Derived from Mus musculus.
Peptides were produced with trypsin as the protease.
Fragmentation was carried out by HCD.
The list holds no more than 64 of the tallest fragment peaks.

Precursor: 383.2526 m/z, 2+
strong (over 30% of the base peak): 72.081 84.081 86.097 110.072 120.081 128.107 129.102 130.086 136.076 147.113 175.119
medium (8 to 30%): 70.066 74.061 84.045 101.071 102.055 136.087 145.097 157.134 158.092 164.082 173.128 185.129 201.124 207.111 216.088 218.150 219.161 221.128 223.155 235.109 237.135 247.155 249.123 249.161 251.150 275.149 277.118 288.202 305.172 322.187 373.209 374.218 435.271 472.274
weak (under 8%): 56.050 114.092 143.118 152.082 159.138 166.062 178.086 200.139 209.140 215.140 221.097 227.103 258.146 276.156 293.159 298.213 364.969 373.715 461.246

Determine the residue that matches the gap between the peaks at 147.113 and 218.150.
A difference of 71.037 is observed; it matches alanine (A), residue mass 71.037.

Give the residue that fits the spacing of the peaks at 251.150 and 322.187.
Between the peaks lies a gap of 71.037, matching alanine (A), for which the residue mass is 71.037.

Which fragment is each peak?
147.113 is y1 | 218.150 is y2 | 251.150 is b2 | 322.187 is b3 | 435.271 is b4 | 129.102 is y1-H2O | 130.086 is y1-NH3 | 200.139 is y2-H2O | 201.124 is y2-NH3 | 223.155 is a2 | 298.213 is int(LAI) | 84.081 is immonium K-NH3 | 86.097 is immonium L/I | 110.072 is immonium H

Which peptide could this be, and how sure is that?
HLAILAK (99%)